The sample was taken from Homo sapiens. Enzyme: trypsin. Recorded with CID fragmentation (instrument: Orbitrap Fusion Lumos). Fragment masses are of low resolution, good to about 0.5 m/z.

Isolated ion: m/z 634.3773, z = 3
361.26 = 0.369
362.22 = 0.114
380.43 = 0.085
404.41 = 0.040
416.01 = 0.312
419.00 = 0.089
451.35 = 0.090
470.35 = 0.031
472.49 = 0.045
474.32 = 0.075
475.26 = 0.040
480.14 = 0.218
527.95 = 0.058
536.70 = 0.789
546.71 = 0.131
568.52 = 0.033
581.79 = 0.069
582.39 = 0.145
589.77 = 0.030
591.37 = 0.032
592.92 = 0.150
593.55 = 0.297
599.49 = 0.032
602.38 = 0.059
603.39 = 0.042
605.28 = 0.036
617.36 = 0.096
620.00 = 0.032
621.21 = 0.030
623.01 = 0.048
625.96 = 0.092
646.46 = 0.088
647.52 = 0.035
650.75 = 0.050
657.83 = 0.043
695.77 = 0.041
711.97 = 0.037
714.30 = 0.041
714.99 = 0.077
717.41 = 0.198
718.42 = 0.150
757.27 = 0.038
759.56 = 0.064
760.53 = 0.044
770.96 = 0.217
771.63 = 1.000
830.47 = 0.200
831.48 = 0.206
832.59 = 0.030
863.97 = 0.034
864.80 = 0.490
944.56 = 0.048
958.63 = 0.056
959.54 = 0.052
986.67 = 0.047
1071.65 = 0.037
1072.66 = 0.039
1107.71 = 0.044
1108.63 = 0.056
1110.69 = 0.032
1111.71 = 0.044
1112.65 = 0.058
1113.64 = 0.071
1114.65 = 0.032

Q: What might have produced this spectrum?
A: [TMTpro]-VLELAQLLDQIWR (near certain, 99%)

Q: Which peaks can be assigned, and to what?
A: 361.26 y2, 474.32 y3, 602.38 y4, 717.41 y5, 416.01 y6^2+, 472.49 y7^2+, 404.41 b1, 646.46 b3, 759.56 b4, 380.43 b4^2+, 958.63 b6, 480.14 b6^2+, 592.92 b8^2+, 770.96 b11^2+, 536.70 b7^2+ or y8^2+, 830.47 y6 or b5, 362.22 y2 isotope, 647.52 b3 isotope

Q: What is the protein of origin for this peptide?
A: Cleavage and polyadenylation specificity factor subunit 2 (CPSF2, Q9P2I0), residues 243 to 255.

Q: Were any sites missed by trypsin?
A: No, none.

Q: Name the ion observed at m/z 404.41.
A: The ion b1 gives the peak at m/z 404.41; it corresponds to the first residue (V), charge 1+.

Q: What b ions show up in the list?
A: b1, b3, b4, b6, b8 and b11.